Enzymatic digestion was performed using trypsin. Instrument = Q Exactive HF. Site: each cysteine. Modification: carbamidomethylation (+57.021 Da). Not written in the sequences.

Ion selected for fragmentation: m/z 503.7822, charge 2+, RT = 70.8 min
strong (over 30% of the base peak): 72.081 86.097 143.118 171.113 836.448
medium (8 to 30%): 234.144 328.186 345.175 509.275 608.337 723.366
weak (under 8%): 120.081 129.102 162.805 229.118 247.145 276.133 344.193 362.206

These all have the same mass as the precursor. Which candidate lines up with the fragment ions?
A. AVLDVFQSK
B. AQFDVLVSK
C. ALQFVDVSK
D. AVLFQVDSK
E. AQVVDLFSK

Answer: A, AVLDVFQSK. Tally of matched b and y ions: 7 for A, 1 for B, 1 for C, 4 for D and 1 for E.

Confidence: 99%
Annotation: a2 = 143.12; b2 = 171.11; immonium L/I = 86.10; y7 = 836.45; immonium V = 72.08; y6 = 723.37; y5 = 608.34; y4 = 509.28; y2 = 234.14; y3-NH3 = 345.18; internal-VLD = 328.19; internal-LD = 229.12; internal-FQ = 276.13; y3-H2O = 344.19; y3 = 362.21; y1-H2O = 129.10; internal-VF = 247.15; immonium F = 120.08